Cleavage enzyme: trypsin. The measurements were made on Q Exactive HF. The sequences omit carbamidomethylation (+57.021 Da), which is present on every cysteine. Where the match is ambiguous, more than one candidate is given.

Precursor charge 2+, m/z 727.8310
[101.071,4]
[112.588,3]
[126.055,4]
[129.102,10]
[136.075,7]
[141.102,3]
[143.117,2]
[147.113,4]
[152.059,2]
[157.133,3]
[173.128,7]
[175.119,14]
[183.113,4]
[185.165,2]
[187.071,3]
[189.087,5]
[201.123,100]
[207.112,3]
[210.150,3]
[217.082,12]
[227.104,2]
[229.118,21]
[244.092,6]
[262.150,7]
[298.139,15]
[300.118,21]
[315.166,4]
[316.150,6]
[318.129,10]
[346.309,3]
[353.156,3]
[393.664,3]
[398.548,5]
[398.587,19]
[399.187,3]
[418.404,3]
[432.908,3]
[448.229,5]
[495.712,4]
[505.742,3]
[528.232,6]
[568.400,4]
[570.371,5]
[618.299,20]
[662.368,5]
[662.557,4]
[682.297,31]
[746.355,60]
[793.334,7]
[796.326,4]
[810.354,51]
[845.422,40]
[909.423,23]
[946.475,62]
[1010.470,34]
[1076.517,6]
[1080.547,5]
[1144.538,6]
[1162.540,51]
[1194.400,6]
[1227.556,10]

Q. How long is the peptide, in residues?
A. Length: 12 residues.

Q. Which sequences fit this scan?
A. DISETVQSM[Oxidation]WSR
Confidence: 98%
Alternative assignments: n/a

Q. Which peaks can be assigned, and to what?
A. 101.071 is Q immonium; 175.119 is y1; 189.087 is internal SE-28; 201.123 is a2; 217.082 is internal SE; 229.118 is b2; 262.150 is y2; 298.139 is b3-18; 300.118 is internal SET-18; 315.166 is internal VQS; 316.150 is b3; 318.129 is internal SET; 448.229 is y3; 505.742 is y8^2; 528.232 is b5-18; 618.299 is y5-64; 682.297 is y5; 746.355 is y6-64; 793.334 is y6-17; 810.354 is y6; 845.422 is y7-64; 909.423 is y7; 946.475 is y8-64; 1010.470 is y8; 1162.540 is y10-64

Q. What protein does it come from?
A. Kinesin light chain (A0A5K4E7T8), residues 445 to 456 (not unique: other genes encoding it, 1).

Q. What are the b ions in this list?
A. b2 and b3.

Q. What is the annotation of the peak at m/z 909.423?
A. m/z 909.423 = y7; the last 7 residues (VQSMWSR), charge 1+.

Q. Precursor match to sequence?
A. A theoretical m/z of 727.8326 puts the error at -2.3 ppm.